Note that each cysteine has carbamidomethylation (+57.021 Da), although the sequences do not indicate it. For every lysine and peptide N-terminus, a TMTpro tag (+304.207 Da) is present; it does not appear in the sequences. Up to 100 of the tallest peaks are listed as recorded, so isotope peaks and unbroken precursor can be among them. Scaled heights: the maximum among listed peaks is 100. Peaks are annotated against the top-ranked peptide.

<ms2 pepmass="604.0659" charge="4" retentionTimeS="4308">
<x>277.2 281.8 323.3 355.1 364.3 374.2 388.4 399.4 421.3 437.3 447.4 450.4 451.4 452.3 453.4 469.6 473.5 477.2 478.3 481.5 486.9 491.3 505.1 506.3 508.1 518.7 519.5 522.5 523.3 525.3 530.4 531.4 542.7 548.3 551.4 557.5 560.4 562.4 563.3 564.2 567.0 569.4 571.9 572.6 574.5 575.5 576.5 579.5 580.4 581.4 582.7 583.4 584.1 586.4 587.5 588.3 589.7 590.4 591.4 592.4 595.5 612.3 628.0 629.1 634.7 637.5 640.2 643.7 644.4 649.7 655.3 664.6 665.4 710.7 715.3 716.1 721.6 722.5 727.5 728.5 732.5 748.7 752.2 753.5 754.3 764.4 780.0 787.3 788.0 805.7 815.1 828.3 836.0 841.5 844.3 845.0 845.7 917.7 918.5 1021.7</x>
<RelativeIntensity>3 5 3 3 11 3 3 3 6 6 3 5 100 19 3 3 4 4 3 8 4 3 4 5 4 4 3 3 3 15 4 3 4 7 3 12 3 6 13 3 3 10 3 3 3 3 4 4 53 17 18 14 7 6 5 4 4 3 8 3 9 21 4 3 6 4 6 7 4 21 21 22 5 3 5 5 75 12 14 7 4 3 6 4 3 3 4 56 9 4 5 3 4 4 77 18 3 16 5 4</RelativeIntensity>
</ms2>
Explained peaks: y1 = 451.4 | y2 = 580.4 | y3 = 727.5 | y3^2 = 364.3 | y4 = 841.5 | b2 = 576.5 | b7^2 = 582.7 | b8^2 = 664.6 | b9^2 = 721.6 | b10^2 = 787.3 | b11^2 = 844.3 | b12^2 = 917.7 | y2-NH3 = 563.3 | y1+i = 452.3 | y2-NH3+i = 564.2 | y2+i = 581.4 | y3+i = 728.5
Matches:
1. DRVPTYQYNMNFEK (very strong, 99%)
Modifications: only the fixed ones | Matched intensity: 53% | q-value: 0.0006 | Source protein: Caspase-7 (CASP7, P55210)

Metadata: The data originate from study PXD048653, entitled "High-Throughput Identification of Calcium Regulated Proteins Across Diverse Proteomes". This one is from Homo sapiens. HEK293T lysate mixed with EGTA, CaCl2, MgCl2 or both, heated 42-62 °C, soluble fraction collected; reduced, alkylated, SP3 cleanup, LysC/trypsin digestion, TMTpro labelling, fractionation; Orbitrap Eclipse LC-MS/MS. Recorded for this sample: strain: HEK293T; material: cell lysate, soluble fraction after heating; treatment: thermal gradient 42-62 °C (PISA); fraction: 3. Enzyme used for proteolysis: trypsin. Recorded with CID fragmentation (instrument: Orbitrap Eclipse). MS2 resolution: low (0.5 m/z tolerance).